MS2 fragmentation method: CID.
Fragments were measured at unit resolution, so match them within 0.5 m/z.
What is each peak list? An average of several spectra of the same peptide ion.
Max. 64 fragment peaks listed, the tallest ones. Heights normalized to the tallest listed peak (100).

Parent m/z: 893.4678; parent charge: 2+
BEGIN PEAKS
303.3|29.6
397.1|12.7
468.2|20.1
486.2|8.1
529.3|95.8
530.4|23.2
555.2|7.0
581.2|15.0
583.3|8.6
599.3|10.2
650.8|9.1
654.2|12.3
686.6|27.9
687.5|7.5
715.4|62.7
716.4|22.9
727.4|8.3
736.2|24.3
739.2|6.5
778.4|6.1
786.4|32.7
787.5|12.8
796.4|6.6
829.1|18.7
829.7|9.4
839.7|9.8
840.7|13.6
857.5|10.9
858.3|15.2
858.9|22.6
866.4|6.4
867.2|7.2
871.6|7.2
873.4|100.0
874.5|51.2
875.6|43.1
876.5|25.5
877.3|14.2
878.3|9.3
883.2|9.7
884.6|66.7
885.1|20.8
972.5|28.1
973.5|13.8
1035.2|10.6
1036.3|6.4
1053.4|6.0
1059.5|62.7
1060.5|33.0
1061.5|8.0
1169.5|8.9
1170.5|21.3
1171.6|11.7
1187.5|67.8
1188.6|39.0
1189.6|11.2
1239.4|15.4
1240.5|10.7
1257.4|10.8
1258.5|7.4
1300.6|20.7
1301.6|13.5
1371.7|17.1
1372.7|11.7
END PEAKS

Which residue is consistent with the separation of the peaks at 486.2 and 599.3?
Peak-to-peak difference 113.1; matches leucine or isoleucine (L/I), residue mass 113.1.

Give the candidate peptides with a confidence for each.
1) EWVAIQSVSAWPEKR: confident

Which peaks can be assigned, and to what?
873.4: y(7)+, 529.3: y(4)+, 1187.5: y(10)+, 884.6: parent-H2O++, 715.4: y(5)+, 1059.5: y(9)+, 874.5: y(7)+ isotope, 1188.6: y(10)+ isotope, 1060.5: y(9)+ isotope, 786.4: y(6)+, 303.3: y(2)+, 972.5: y(8)+, 686.6: y(12)++, 716.4: y(5)+ isotope, 1300.6: y(11)+, 468.2: b(4)-H2O+, 829.1: y(14)++, 1371.7: y(12)+, 581.2: b(5)-H2O+, 973.5: y(8)+ isotope, 1301.6: y(11)+ isotope, 787.5: y(6)+ isotope, 397.1: b(3)-H2O+, 1372.7: y(12)+ isotope, 599.3: b(5)+, 650.8: y(11)++, 727.4: b(6)+, 486.2: b(4)+, 796.4: b(7)-H2O+, 1053.4: b(10)-H2O+

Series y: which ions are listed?
y2, y4, y5, y6, y7, y8, y9, y10, y11, y12 and y14.

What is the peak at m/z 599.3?
The ion observed at m/z 599.3 is b(5)+. It represents the first 5 residues (EWVAI), charge 1+.

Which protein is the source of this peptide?
Cytosolic non-specific dipeptidase (Cndp2, Q6Q0N1), residues 24 to 38.